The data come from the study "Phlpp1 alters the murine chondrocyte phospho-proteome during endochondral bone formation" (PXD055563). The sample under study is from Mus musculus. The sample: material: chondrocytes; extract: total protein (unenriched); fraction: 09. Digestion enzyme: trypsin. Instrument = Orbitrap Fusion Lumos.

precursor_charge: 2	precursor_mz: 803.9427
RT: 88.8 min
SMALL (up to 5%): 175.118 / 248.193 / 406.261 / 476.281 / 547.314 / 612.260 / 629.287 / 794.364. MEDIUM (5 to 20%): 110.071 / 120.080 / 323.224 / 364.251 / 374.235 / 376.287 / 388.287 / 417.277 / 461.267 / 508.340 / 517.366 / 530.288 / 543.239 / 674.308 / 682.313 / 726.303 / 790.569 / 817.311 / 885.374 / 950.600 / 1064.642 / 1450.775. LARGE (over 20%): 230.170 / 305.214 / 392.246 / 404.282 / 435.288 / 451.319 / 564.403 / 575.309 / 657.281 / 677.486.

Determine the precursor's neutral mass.
1605.871 Da, from (m/z − 1.00728) × 2.

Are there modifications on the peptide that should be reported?
Yes. Mods: a TMTpro tag on the N-terminus, trioxidation on C2, carbamidomethylation on C4 and a TMTpro tag on K8.

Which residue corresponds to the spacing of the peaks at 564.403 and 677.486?
Observed 113.083, residue mass 113.084, matched to leucine or isoleucine (L/I).

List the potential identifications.
[TMTpro]-SC[Trioxidation]NC[Carbamidomethyl]LLLK[TMTpro]
Assignment confidence: 0.90
Other possibilities: none in contention

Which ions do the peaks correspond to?
392.246 → b(1)
451.319 → y(1)
564.403 → y(2)
305.214 → cleaved tag
657.281 → b(3)
677.486 → y(3)
817.311 → b(4)
543.239 → b(2)
364.251 → a(1)
950.600 → y(5)
1064.642 → y(6)
790.569 → y(4)
629.287 → a(3)

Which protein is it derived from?
Alpha-enolase (Eno1, P17182), residues 336 to 343.

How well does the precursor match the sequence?
Theory gives m/z 803.9430; the error is then -0.4 ppm.

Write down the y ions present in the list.
y1, y2, y3, y4, y5 and y6.

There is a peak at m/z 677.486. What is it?
m/z 677.486 is y(3): the last 3 residues (LLK), charge 1+.